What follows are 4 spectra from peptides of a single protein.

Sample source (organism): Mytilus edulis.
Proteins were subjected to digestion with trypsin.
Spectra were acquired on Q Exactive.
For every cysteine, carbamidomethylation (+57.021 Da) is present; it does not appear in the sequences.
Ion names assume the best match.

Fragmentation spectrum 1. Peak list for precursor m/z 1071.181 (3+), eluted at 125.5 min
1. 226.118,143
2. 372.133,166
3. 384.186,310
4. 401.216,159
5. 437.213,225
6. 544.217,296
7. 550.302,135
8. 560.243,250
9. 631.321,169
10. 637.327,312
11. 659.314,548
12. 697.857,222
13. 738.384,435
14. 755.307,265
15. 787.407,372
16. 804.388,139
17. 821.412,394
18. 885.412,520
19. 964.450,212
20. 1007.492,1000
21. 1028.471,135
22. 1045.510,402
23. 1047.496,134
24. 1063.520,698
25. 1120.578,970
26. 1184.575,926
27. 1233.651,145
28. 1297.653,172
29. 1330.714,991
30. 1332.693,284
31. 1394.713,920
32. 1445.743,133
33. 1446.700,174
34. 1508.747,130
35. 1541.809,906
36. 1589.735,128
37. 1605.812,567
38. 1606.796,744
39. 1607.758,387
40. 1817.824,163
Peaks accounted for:
ion	m/z
y3	437.213
y4	550.302
y5	637.327
y6	738.384
y7	885.412
y9	1184.575
y10	1297.653
y11	1394.713
y11^2	697.857
y12	1508.747
y13	1605.812
b8	964.450
b9	1063.520
b11^2	631.321
b13	1446.700
b16	1817.824
y7-CH4SO	821.412
y8-CH4SO	1007.492
y9-CH4SO	1120.578
y11-CH4SO	1330.714
y13-CH4SO	1541.809
b9-H2O	1045.510
internal PQ	226.118
internal NCP	372.133
internal PTAN	384.186
internal PTANC	544.217
internal PQGYN	560.243
internal PQGYNV	659.314
Candidate sequences:
1) EFKPQGYNVPTANCPNPILWM(+15.99)TSLFDR (confidence 0.99)

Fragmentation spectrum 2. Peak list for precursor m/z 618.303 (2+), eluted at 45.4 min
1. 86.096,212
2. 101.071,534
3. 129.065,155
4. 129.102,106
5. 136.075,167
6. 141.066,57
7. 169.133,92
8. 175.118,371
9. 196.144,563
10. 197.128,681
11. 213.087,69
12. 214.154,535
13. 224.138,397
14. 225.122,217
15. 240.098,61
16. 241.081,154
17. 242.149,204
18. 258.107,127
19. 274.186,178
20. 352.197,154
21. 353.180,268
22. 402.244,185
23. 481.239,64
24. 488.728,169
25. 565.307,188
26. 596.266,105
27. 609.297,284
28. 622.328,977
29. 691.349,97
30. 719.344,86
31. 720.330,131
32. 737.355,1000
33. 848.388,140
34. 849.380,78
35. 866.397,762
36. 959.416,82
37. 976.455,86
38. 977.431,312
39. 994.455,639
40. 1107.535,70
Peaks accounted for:
ion	m/z
y1	175.118
y2	274.186
y3	402.244
y4	565.307
y5	622.328
y6	737.355
y7	866.397
y8	994.455
y9	1107.535
b2	242.149
y6-H2O	719.344
y6-NH3	720.330
y7-H2O	848.388
y8-NH3	977.431
y8-H2O^2	488.728
b2-H2O	224.138
b2-NH3	225.122
b3-H2O	352.197
b3-NH3	353.180
b4-H2O	481.239
b5-H2O	596.266
a1	101.071
a2	214.154
parent-H2O^2	609.297
internal QE-H2O	240.098
internal QE	258.107
imm(L/I)	86.096
imm(Y)	136.075
Candidate sequences:
1) QLQEDGYQVR (confidence 0.99)

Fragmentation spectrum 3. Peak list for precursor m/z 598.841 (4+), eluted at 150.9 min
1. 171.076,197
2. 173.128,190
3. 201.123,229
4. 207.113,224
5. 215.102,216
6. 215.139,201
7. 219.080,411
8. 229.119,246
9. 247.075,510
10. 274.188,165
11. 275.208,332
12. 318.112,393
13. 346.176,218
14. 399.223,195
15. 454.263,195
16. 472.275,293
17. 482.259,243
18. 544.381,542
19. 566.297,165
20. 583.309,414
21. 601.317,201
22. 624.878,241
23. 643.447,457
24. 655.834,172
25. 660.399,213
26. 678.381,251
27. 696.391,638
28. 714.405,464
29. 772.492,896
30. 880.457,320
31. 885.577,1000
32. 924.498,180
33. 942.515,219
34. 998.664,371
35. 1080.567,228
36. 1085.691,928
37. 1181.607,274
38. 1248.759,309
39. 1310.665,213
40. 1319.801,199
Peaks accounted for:
ion	m/z
y2	275.208
y5	544.381
y6	643.447
y7	772.492
y8	885.577
y9	998.664
y10	1085.691
y11	1248.759
y11^2	624.878
y12	1319.801
y12^2	660.399
b5	601.317
b6	714.405
b8	942.515
b4-H2O	482.259
b5-H2O	583.309
b6-H2O	696.391
b8-H2O	924.498
a2	215.139
internal SL-CO	173.128
internal SL	201.123
internal DM-CO	219.080
internal ID	229.119
internal DM	247.075
internal DMA	318.112
internal IEVG	399.223
internal IKET	472.275
Candidate sequences:
1) EIKETLIDMAYSLIEVGLVKK (confidence 0.99)
Probable co-eluting peptide: VDATVETSLGEKYEVR (3+), giving b2 215.102, y2 274.188, y4 566.297, y7 880.457, y9 1080.567, y11 1310.665

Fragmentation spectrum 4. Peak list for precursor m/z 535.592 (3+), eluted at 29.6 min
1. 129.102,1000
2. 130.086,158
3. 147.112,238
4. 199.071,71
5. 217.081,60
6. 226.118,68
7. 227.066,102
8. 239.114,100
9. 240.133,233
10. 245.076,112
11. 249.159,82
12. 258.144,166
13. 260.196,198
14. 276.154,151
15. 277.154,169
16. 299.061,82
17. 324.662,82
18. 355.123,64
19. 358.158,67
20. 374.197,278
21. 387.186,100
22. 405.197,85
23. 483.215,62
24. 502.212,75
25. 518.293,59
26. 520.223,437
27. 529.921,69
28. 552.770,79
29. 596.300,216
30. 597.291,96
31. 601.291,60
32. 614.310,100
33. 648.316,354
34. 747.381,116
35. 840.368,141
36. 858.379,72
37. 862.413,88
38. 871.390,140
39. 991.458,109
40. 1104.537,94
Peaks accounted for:
ion	m/z
y1	147.112
y2	276.154
y3	405.197
y4	520.223
y5	648.316
y5^2	324.662
y6	747.381
y6^2	374.197
y7	862.413
y8	991.458
y9	1104.537
y9^2	552.770
b2	245.076
b5	614.310
b7	858.379
y1-H2O	129.102
y1-NH3	130.086
y2-H2O	258.144
y3-H2O	387.186
y4-H2O	502.212
b2-H2O	227.066
b3-H2O	355.123
b4-H2O	483.215
b5-H2O	596.300
b5-NH3	597.291
b7-H2O	840.368
a2	217.081
internal IED	358.158
Candidate sequences:
1) EDQKIEDVKDEEK (confidence 0.99)

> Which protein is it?
NAD-dependent epimerase/dehydratase domain-containing protein (MEDL_32712, A0A8S3SEA7).

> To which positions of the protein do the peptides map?
QLQEDGYQVR (26-35), EFKPQGYNVPTANCPNPILWMTSLFDR (275-301), EIKETLIDMAYSLIEVGLVKK (331-351), EDQKIEDVKDEEK (405-417).

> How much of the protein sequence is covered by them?
71 of 450 residues, which is 16%.